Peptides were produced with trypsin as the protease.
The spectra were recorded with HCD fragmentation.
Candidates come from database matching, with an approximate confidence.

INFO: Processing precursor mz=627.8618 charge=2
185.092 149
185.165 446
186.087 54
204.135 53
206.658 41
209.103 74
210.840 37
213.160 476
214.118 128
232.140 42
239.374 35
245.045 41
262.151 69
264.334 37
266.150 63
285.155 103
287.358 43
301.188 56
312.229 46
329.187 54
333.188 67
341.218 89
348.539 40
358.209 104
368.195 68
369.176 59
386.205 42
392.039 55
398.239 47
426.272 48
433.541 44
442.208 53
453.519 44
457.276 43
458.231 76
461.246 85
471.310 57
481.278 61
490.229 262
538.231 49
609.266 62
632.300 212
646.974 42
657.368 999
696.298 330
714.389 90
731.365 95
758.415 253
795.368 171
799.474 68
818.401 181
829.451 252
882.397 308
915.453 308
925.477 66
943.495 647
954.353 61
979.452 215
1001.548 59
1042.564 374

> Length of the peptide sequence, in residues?
It contains 13 residues.

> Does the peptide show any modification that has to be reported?
No reportable modification.

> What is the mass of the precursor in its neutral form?
1253.709 Da; that is (m/z − 1.00728) times 2.

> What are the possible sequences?
VLVNATPVGTAGR (near certain, 99%)

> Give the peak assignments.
[(185.17, "a2"), (186.09, "NA internal"), (213.16, "b2"), (214.12, "VN internal"), (232.14, "y2"), (285.16, "VNA internal"), (312.23, "b3"), (329.19, "y7(2+)"), (386.21, "VNAT internal"), (398.24, "LVNA internal"), (426.27, "b4"), (461.25, "y5"), (657.37, "y7"), (758.42, "y8"), (829.45, "y9"), (925.48, "y10-18"), (943.50, "y10"), (1042.56, "y11")]
Probable co-eluting peptide: AGFPSVSAM(ox)ESR/2 at m/z 627.79, with y2 262.15, y4 538.23, y5 609.27, y6 696.30, y7 795.37, y8 882.40, y9 979.45